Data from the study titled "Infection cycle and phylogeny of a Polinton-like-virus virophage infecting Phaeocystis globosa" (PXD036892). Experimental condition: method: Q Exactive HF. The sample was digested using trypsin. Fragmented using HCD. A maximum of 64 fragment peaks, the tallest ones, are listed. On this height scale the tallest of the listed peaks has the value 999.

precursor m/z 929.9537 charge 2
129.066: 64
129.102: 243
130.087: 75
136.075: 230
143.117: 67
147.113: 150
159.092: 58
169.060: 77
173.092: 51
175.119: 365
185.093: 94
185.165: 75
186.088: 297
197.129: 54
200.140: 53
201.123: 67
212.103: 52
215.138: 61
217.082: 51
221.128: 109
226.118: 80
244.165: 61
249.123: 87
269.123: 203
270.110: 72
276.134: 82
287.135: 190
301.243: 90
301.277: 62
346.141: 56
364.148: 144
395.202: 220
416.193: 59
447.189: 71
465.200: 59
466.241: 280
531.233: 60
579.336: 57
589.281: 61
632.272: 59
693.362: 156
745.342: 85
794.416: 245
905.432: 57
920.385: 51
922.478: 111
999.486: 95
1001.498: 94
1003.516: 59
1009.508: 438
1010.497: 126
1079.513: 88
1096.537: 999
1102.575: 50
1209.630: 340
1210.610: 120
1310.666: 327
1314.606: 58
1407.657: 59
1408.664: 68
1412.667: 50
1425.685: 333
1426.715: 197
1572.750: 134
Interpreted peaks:
mz,ion
175.119,y1 +R
395.202,y3 +GY
466.241,y4 +A
693.362,y6 +NI
794.416,y7 +T
922.478,y8 +Q
1009.508,y9 +S
1096.537,y10 +S
1209.630,y11 +L
1310.666,y12 +T
1425.685,y13 +D
1572.750,y14 +F
186.088,b2 +GQ
287.135,b3 +T
905.432,y8-NH3
1079.513,y10-NH3
1408.664,y13-NH3
169.060,b2-NH3
269.123,b3-H2O
270.110,b3-NH3
416.193,b4-H2O
632.272,b6-H2O
745.342,b7-H2O
920.385,b9-NH3
129.066,internal-AG
197.129,internal-TL-H2O
201.123,internal-LS
215.138,internal-TL
217.082,internal-DT
221.128,internal-TF-CO
249.123,internal-TF
346.141,internal-TFD-H2O
364.148,internal-TFD
465.200,internal-TFDT
136.075,immonium Y
Best match: GQTFDTLSSQTNIAGYR
Assignment confidence: 0.99
Modified residues: none
Formula: C79H123N23O29
Calculated monoisotopic mass: 1857.8857 Da
Precursor mass error: +3.8 ppm
Bond coverage: 13 of 16
Source protein: proton-translocating NAD(P)(+) transhydrogenase (PANT1444_LOCUS2865, A0A7S0E4I4)
Precursor neutral mass: 1857.893 Da